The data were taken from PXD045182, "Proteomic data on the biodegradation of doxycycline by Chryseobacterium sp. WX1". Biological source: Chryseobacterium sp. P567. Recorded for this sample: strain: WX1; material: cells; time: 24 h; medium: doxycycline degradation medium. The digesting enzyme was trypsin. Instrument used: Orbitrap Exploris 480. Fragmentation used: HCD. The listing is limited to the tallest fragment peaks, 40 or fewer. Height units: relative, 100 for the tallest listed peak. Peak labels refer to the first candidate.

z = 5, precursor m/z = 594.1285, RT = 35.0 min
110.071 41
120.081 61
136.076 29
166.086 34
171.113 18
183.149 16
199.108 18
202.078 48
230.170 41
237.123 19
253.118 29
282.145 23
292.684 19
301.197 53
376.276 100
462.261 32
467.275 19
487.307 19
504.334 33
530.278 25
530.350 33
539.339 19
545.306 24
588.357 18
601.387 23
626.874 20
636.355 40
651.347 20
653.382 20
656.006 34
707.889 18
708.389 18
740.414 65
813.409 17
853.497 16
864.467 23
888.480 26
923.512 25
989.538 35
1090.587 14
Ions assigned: 376.28 -> y1, 504.33 -> y2, 601.39 -> y3, 301.20 -> y3++, 636.36 -> b3, 864.47 -> b5, 656.01 -> b15+++, 487.31 -> y2-NH3, 292.68 -> y3-NH3++, 989.54 -> precursor+++, 110.07 -> H immonium, 136.08 -> Y immonium, 230.17 -> tag ion
Peptide: (+229.16)-KYDVEIAAIHAMHQEILSSPQK(+229.16)
Probability: 40%
Alternative assignments: K(+229.16)YDVEIAAIHAMHQEILSSPQK(+229.16) (prob. 40%)
Localization is not certain.